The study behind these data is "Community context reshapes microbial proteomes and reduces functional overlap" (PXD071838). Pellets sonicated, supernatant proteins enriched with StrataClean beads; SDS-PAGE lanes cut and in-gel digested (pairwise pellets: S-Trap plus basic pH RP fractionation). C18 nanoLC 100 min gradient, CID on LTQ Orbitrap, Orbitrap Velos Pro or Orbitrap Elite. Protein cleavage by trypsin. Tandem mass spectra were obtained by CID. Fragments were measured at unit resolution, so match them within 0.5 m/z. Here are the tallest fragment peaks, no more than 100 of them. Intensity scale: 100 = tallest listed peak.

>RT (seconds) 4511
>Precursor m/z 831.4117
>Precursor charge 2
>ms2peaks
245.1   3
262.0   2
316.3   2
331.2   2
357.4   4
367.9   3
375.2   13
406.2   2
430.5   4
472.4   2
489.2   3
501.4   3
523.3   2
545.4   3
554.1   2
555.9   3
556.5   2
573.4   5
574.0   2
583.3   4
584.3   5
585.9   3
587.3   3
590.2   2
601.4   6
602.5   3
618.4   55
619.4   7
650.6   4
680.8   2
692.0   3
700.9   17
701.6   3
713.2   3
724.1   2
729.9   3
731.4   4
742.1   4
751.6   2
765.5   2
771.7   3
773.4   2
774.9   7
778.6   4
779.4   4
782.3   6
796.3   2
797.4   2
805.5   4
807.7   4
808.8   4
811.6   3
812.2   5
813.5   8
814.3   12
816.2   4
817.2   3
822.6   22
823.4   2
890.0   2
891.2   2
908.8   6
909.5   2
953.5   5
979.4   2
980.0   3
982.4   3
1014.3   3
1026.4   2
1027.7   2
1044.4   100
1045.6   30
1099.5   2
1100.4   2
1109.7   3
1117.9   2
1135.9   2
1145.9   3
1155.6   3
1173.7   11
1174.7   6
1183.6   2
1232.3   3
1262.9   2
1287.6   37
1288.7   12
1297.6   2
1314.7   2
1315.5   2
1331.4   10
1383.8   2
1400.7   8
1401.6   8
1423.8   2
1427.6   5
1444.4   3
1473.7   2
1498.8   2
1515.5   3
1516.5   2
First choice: NFLNEPDTWDVLAK
Assignment confidence: near certain, 99%
Modifications: none; Molecular formula: C76H112N18O24; Theoretical neutral mass: 1660.8097 Da; Mass error: -0.5 ppm; Intensity explained: 66%; Backbone bonds with an ion: 7 of 13; Protein match: Sucrose phosphorylase (SAMN02745229_01878, A0A1M5Z0U6); Protein positions: 286-299; Taxon: Butyrivibrio fibrisolvens; Neutral mass: 1660.809 Da
Fragment matches: 1044.4 [y9], 618.4 [b5], 1287.6 [y11], 1045.6 [y9 M+1], 822.6 [precursor-H2O^2], 700.9 [y12^2], 375.2 [b3], 814.3 [y7-H2O], 1288.7 [y11 M+1], 1173.7 [y10], 1331.4 [b11], 1400.7 [y12], 1401.6 [y12 M+1], 813.5 [b7-NH3], 619.4 [b5 M+1], 601.4 [b5-NH3], 1174.7 [y10 M+1], 1427.6 [b12-NH3], 731.4 [y6], 489.2 [b4], 545.4 [y5], 1155.6 [y10-H2O], 245.1 [b2-NH3], 602.5 [b5-NH3 M+1], 1498.8 [b13-NH3], 1314.7 [b11-NH3], 1315.5 [b11-NH3 M+1], 262.0 [b2], 331.2 [y3]